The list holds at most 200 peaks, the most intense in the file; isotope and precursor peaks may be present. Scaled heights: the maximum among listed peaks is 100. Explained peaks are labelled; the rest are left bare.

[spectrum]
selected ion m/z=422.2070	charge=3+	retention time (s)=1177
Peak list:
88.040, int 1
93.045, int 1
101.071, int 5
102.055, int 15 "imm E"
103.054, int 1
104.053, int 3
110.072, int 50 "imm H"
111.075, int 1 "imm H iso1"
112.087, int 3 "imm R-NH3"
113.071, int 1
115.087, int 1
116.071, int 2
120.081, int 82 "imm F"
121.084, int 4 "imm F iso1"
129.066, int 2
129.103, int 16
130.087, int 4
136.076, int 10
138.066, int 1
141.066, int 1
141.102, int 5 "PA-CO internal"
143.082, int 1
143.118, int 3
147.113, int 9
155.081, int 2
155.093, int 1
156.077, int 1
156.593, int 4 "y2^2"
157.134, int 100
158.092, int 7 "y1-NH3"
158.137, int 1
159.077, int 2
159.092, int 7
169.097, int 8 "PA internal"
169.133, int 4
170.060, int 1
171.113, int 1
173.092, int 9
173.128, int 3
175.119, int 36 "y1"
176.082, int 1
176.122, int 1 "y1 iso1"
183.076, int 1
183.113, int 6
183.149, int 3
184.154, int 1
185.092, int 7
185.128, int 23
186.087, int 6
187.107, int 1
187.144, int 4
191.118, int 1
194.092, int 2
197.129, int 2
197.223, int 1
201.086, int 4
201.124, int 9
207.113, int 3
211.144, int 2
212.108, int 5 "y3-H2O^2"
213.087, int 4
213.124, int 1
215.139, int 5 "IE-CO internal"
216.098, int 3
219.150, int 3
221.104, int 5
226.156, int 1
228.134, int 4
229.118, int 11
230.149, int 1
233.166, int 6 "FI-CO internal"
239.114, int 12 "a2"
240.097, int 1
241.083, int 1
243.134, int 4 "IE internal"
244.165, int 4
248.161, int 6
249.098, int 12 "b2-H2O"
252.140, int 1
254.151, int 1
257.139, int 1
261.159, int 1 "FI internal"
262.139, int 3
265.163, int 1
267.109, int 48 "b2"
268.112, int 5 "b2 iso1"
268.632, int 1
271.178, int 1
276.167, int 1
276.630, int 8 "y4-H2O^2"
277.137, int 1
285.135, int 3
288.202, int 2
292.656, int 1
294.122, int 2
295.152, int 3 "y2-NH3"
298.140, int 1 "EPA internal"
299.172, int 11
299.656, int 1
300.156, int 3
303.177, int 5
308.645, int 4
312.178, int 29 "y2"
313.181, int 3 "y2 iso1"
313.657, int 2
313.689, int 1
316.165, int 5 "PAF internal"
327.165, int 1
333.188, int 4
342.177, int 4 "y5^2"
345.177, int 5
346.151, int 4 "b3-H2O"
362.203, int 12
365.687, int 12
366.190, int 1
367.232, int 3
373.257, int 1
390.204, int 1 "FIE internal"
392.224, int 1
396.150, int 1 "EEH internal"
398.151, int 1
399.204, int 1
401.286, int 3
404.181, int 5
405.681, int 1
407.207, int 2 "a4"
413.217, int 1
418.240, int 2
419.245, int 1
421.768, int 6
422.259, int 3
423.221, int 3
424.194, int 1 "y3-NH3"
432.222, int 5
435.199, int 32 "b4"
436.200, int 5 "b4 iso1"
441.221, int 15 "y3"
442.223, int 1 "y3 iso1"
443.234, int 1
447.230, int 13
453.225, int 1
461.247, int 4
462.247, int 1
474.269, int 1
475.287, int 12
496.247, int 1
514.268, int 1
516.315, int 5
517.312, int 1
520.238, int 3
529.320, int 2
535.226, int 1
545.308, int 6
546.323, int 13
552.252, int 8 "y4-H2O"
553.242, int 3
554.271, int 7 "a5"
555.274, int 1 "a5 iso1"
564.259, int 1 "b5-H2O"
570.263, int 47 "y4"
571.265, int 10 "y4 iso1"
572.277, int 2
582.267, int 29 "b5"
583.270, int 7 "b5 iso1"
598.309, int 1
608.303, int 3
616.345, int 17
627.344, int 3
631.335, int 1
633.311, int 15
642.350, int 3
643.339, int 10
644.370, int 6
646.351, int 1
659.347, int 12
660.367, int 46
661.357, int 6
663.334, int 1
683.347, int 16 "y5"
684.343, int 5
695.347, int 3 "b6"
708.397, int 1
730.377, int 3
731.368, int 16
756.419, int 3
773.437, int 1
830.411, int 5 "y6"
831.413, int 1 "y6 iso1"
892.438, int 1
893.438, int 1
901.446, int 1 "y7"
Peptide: HEPAFIEEHR
ID confidence: very high, 99%
Theoretical neutral mass: 1263.5996 Da | Cleavages seen: 8 of 9 | From protein: Polyketide synthase (MXAN_4297, Q1D4F1) | Position in protein: 949-958 | Species: Myxococcus xanthus | Observed mass: 1263.599 Da
Probable co-eluting peptide: ALNALNTK/2 at m/z 422.75, with 147.113 y1, 185.128 b2, 248.161 y2, 299.172 b3, 362.203 y3, 475.287 y4, 546.323 y5, 660.367 y6

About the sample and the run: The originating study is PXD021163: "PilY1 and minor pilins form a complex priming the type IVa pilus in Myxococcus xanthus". Source organism: Myxococcus xanthus DK 1622. The digest was prepared with trypsin. The measurements were made on Q Exactive.